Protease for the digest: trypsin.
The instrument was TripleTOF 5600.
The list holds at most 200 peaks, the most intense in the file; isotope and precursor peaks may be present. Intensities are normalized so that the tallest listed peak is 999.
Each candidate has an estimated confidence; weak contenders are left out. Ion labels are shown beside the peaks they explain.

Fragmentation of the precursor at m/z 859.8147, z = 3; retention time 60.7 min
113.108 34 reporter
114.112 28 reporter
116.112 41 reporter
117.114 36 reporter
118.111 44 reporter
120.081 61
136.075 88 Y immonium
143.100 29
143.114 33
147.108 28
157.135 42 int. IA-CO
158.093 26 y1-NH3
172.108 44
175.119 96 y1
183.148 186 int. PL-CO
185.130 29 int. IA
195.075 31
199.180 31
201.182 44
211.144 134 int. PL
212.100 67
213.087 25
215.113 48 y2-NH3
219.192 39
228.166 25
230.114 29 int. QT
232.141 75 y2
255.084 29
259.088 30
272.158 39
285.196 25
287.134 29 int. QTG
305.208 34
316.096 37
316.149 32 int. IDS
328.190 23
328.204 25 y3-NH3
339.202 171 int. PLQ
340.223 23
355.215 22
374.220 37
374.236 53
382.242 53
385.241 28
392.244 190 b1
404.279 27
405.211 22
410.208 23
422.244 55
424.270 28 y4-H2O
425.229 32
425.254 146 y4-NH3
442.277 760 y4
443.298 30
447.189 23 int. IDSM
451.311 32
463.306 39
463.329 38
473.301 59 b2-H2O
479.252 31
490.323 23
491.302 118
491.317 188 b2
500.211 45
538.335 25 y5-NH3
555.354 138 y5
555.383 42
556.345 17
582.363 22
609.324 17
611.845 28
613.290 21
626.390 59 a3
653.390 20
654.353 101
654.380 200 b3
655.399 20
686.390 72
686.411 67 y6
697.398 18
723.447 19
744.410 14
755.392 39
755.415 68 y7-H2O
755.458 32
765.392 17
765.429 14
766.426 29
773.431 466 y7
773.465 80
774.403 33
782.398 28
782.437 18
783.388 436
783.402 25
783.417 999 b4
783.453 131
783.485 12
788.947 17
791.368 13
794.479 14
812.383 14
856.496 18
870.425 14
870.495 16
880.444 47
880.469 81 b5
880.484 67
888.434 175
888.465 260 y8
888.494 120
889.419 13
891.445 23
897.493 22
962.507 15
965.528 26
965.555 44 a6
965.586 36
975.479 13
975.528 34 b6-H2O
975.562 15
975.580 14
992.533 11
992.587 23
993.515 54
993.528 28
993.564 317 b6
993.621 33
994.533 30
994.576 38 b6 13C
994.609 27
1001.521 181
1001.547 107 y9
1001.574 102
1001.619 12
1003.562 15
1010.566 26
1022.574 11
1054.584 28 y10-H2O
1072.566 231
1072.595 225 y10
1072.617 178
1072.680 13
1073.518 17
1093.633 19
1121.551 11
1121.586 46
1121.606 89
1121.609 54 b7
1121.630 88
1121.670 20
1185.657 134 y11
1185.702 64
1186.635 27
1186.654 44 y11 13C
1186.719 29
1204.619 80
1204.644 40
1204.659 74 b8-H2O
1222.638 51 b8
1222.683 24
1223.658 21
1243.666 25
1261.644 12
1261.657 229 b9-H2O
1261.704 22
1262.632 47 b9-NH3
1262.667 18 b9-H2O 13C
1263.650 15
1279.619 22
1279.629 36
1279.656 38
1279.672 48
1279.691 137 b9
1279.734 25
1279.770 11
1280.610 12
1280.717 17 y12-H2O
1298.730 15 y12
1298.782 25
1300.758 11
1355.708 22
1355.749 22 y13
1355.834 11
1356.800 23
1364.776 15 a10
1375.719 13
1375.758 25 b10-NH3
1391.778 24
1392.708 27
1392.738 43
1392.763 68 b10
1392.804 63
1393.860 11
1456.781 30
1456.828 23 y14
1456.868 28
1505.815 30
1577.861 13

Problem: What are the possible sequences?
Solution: (+304.21)-SVYEPLQTGLIAIDSMIPIGR - confident, 99%

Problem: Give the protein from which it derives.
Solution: ATP synthase subunit alpha, chloroplastic (atpA, A0A191UJ70), residues 142 to 162 (not unique: other genes encoding it, 2).

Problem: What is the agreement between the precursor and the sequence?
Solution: The computed m/z is 859.8136; the error is therefore +1.2 ppm.

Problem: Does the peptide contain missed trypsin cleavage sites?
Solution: No, none.

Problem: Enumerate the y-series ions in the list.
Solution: y1, y2, y4, y5, y6, y7, y8, y9, y10, y11, y12, y13 and y14.